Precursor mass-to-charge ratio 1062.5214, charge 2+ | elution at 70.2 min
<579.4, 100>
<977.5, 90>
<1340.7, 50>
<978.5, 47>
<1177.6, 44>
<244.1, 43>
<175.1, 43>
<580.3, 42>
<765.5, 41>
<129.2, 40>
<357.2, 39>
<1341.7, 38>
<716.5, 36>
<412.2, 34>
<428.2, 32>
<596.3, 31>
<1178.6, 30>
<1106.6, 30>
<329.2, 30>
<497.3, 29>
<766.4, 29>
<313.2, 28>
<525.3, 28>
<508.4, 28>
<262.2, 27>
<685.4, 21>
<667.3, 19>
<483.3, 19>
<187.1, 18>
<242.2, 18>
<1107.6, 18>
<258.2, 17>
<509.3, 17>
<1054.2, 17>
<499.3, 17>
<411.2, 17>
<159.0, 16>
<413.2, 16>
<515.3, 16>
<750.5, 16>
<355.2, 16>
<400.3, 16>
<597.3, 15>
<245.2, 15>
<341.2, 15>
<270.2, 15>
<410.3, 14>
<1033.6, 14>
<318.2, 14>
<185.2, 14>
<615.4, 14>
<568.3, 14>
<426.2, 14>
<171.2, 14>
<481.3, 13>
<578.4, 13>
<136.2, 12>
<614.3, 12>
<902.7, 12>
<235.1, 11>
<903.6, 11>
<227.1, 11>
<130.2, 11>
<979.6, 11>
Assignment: DAGLASVAVYAEPDADAPHVR, high, 99%
Monoisotopic mass: 2123.0283 Da
Precursor error: -0.0 ppm
Matched intensity: 62%
Backbone bonds with an ion: 16 of 20
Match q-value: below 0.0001
Protein match: Biotin-dependent acyl-coenzyme A carboxylase alpha3 subunit (accA3, I7G6G9)
Position in protein: 30-50
Taxon: Mycolicibacterium smegmatis
Residues whose order the peaks leave open: D1-A2, P13-D14, A15-D16, H19-V20
Peaks accounted for: 175.1 is y1 | 411.2 is y3 | 508.4 is y4 | 579.4 is y5 | 765.5 is y7 | 977.5 is y9 | 1106.6 is y10 | 1177.6 is y11 | 1340.7 is y12 | 187.1 is b2 | 244.1 is b3 | 357.2 is b4 | 428.2 is b5 | 515.3 is b6 | 614.3 is b7 | 685.4 is b8 | 410.3 is b5-H2O | 497.3 is b6-H2O | 596.3 is b7-H2O | 667.3 is b8-H2O | 159.0 is a2 | 329.2 is a4 | 400.3 is a5 | 136.2 is Y immonium | 580.3 is y5 iso1 | 597.3 is b7-H2O iso1 | 978.5 is y9 iso1 | 1107.6 is y10 iso1 | 1178.6 is y11 iso1 | 1341.7 is y12 iso1

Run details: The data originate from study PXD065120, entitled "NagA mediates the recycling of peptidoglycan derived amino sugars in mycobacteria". Sample source (organism): Mycolicibacterium smegmatis. The sample: material: whole cells; medium: Middlebrook 7H9; time: mid-exponential phase (OD600 0.8); genotype: wild type. The protease here was trypsin. Instrument | Orbitrap Fusion. Expect fragment mass errors of up to 0.5 m/z.